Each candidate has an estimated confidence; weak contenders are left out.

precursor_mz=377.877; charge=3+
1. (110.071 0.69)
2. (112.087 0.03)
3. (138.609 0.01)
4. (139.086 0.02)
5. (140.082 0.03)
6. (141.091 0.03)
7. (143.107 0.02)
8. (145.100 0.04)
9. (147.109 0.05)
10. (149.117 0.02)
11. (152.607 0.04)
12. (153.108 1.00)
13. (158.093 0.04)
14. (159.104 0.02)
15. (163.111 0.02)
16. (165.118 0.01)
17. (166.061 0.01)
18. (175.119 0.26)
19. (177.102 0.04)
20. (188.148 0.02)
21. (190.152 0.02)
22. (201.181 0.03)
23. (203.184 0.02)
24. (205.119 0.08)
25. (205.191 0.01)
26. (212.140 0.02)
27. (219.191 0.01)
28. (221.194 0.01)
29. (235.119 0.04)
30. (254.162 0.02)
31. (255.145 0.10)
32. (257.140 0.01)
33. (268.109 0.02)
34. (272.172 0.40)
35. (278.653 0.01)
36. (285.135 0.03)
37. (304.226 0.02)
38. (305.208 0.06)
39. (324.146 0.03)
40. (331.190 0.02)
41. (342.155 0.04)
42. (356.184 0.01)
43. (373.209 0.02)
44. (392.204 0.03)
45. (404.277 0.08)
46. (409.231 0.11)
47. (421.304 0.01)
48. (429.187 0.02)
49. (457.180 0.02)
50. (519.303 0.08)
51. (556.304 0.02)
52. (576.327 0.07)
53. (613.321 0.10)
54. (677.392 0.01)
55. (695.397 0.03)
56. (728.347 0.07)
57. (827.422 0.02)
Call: (itraq8)-VDGFHPR (prob. 99%)
Elemental formula: C44[13C]7H78N15[15N]O13 | Calculated mass: 1130.6139 Da | Share of listed intensity explained: 57% | Bond coverage: 6 of 6 | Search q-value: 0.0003 | Order not shown by the fragments: none
Annotated peaks: immonium H (110.071) | immonium R-NH3 (112.087) | y1-NH3+ (158.093) | y1+ (175.119) | y3++ (205.119) | HP internal (235.119) | y2-H2O+ (254.162) | y2-NH3+ (255.145) | FH-CO internal (257.140) | y2+ (272.172) | y4++ (278.653) | FH internal (285.135) | GFH internal (342.155) | y3-NH3+ (392.204) | b1+ (404.277) | y3+ (409.231) | DGFH internal (457.180) | b2+ (519.303) | y4+ (556.304) | b3+ (576.327) | y5+ (613.321) | y6+ (728.347)

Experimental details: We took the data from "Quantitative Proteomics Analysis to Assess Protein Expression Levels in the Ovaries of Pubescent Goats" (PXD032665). The sample was sourced from Capra hircus. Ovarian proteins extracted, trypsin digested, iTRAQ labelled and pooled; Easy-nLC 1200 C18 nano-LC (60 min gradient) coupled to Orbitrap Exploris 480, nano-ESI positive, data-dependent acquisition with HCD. Peptides were produced with trypsin as the protease.